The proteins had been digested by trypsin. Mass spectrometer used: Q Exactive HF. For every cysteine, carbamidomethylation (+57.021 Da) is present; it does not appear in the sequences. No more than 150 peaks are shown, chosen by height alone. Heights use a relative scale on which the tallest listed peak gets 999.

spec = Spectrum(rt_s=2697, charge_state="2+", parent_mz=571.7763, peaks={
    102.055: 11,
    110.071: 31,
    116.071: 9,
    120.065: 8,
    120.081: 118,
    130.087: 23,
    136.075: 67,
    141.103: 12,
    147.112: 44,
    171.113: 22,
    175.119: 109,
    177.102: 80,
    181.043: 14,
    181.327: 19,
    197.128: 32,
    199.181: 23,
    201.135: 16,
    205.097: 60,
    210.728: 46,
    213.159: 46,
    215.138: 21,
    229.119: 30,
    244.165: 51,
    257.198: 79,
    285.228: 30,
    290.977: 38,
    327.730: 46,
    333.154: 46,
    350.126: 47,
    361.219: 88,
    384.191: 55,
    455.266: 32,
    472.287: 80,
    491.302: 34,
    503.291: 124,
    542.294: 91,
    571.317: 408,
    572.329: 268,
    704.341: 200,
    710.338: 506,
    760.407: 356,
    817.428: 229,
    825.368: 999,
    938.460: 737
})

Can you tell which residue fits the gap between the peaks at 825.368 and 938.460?
The difference is 113.092, which corresponds to leucine or isoleucine (L/I), residue mass 113.084.

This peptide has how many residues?
Residue count: 10.

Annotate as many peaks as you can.
175.119 (y1 +R) | 361.219 (y3 +SV) | 710.338 (y6 +AYD) | 825.368 (y7 +D) | 938.460 (y8 +L) | 205.097 (b2 +GF) | 177.102 (a2) | 229.119 (LD internal) | 120.081 (immonium F) | 136.075 (immonium Y)

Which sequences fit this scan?
- GFLDAYDSVR [very strong]

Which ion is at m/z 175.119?
The ion at m/z 175.119 is y1, corresponding to the last residue (R), charge 1+.

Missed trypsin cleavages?
Missed cleavages: none.